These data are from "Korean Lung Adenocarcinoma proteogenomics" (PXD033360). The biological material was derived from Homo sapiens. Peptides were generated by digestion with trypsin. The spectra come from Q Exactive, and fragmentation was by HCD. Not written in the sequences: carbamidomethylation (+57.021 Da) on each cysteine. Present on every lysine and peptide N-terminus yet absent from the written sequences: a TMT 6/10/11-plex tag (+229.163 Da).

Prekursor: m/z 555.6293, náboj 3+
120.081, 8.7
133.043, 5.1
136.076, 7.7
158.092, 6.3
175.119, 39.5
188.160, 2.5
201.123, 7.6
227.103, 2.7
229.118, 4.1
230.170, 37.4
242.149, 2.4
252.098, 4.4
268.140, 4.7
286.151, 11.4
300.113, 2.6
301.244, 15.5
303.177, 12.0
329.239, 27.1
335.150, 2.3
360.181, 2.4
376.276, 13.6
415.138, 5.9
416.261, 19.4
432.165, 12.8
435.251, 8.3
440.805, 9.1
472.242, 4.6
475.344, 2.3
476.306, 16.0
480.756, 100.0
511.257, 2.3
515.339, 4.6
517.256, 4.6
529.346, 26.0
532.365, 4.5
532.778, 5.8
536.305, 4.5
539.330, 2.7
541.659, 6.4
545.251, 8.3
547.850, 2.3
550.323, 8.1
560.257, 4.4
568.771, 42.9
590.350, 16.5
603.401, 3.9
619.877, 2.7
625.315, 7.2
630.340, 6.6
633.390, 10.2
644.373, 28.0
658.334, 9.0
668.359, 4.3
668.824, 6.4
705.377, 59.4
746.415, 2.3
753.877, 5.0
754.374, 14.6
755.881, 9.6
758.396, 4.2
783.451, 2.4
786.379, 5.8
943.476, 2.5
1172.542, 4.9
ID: VFNDCRDIIQR
Confidence: firm
Modified residues: only the fixed ones
Monoisotopic mass: 1663.8667 Da
Error: -0.4 ppm
Matched intensity: 74%
Bond coverage: 9 of 10
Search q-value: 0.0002
Observed mass: 1663.866 Da
Order not shown by the fragments: C5-R6
Matched peaks:
120.081 → imm F
133.043 → imm C(cam)
158.092 → y1-NH3
175.119 → y1
201.123 → int DI-CO
229.118 → int DI
230.170 → tag ion
242.149 → int IQ
286.151 → y2-NH3
301.244 → a1
303.177 → y2
329.239 → b1
416.261 → y3
432.165 → int DCR
472.242 → y7-NH3^2
476.306 → b2
480.756 → y7^2
511.257 → b6^2
529.346 → y4
545.251 → int CRDI
560.257 → b7-NH3^2
568.771 → b7^2
590.350 → b3
625.315 → b8^2
644.373 → y5
668.824 → y10^2
705.377 → b4
783.451 → y6-NH3
943.476 → y7-NH3
1172.542 → y9-NH3